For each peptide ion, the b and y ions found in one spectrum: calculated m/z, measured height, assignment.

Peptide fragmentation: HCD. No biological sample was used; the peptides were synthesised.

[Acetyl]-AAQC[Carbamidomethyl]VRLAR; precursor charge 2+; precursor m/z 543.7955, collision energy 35
175.12 100 y1+
185.09 35 b2+
246.16 18 y2+
258.17 2 y4++
307.71 7 y5++
313.15 14 b3+
359.24 26 y3+
364.68 4 b6++
387.72 9 y6++
451.75 9 y7++
456.74 1 b8++
473.18 10 b4+
487.27 18 y8++
515.34 3 y4+
572.25 1 b5+
614.41 3 y5+
728.35 18 b6+
774.44 7 y6+
841.43 10 b7+
902.50 3 y7+
912.47 30 b8+

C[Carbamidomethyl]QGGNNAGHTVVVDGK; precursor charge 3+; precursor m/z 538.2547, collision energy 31
147.11 15 y1+
204.13 100 y2+
289.10 39 b2+
319.16 33 y3+
346.12 6 b3+
418.23 22 y4+
427.74 6 y8++
448.68 5 b9++
456.25 6 y9++
491.77 6 y10++
499.20 6 b10++
517.30 21 y5+
598.27 3 b12++
605.81 6 y12++
616.37 13 y6+
631.23 2 b6+
634.32 14 y13++
662.83 92 y14++
717.41 29 y7+
726.86 2 y15++
854.47 10 y8+
911.49 23 y9+
982.53 6 y10+

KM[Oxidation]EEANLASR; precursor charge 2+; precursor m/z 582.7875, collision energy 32
175.12 9 y1+
262.15 6 y2+
276.14 7 b2+
333.19 8 y3+
405.18 3 b3+
446.27 8 y4+
518.74 4 y9++
560.32 13 y5+
631.35 35 y6+
760.39 42 y7+
889.44 100 y8+
1036.47 35 y9+

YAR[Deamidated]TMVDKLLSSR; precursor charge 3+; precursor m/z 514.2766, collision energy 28
235.11 27 b2+
262.15 1 y2+
288.18 1 y5++
349.18 23 y3+
352.23 6 y6++
392.19 6 b3+
409.74 5 y7++
459.27 12 y8++
462.27 33 y4+
524.79 21 y9++
575.32 100 y10++
653.86 27 y11++
689.38 31 y12++
703.45 9 y6+
818.47 18 y7+
917.54 11 y8+
1048.58 4 y9+
1149.63 5 y10+

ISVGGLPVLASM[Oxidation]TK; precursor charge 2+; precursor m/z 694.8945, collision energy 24
201.12 8 b2+
300.19 1 b3+
357.21 3 b4+
395.20 1 y3+
414.23 13 b5+
431.74 7 y8++
482.23 6 y4+
527.32 12 b6+
553.27 6 y5+
594.84 11 y12++
638.35 3 y13++
666.35 6 y6+
723.44 1 b8+
765.42 2 y7+
862.47 100 y8+
975.55 3 y9+
1032.58 8 y10+
1089.60 21 y11+
1188.67 5 y12+
1275.70 3 y13+

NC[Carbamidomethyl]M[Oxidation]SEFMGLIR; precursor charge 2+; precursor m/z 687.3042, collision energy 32
175.12 42 y1+
275.08 60 b2+
288.20 25 y2+
401.29 8 y3+
422.12 11 b3+
458.31 60 y4+
509.15 4 b4+
550.27 5 y9++
589.35 51 y5+
630.28 12 y10++
736.42 77 y6+
865.46 42 y7+
952.49 100 y8+
1099.53 38 y9+